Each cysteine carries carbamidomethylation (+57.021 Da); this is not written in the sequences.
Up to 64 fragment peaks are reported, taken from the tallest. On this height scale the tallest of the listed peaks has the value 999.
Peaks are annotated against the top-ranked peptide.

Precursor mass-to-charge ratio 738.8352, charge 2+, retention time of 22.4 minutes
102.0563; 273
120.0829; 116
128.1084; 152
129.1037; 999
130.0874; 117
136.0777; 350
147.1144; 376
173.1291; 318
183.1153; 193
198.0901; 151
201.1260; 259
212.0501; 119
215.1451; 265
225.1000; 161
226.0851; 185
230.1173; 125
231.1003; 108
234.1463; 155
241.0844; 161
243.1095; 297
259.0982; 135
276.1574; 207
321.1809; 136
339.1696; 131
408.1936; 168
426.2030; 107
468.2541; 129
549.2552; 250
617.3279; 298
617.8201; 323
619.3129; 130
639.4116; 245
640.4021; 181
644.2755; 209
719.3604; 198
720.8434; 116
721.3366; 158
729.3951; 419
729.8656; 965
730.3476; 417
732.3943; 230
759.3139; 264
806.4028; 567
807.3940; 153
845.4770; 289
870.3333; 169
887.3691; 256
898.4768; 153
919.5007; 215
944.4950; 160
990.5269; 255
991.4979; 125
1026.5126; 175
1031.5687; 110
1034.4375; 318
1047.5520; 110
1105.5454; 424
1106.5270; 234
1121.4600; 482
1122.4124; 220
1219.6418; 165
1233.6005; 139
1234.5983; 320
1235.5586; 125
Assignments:
147.1144: y1+
234.1463: y2+
321.1809: y3+
644.2755: y5+
759.3139: y6+
887.3691: y7+
1034.4375: y8+
1121.4600: y9+
243.1095: b2+
129.1037: y1-H2O+
130.0874: y1-NH3+
870.3333: y7-NH3+
225.1000: b2-H2O+
226.0851: b2-NH3+
339.1696: b3-NH3+
426.2030: b4-NH3+
120.0829: imm. F
136.0777: imm. Y
Top hit: QNLSFQDCYSSK
Reliability: 0.99
Mods: only the fixed ones
Theoretical neutral mass: 1475.6351 Da
Error: +14.0 ppm
Share of listed intensity explained: 31%
Bonds covered: 9 of 11
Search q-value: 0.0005
Protein: Enoyl-CoA hydratase, mitochondrial (ECHS1, P30084)
Protein positions: 104-115
Species: Homo sapiens
Observed mass: 1475.656 Da
Stretches of unproven order: Q1-N2, C8-Y9

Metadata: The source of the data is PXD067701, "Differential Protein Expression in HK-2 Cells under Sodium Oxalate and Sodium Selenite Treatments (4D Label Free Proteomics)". The sample was taken from Homo sapiens. Enzyme used for proteolysis: trypsin. Instrument and fragmentation method: Q Exactive, HCD.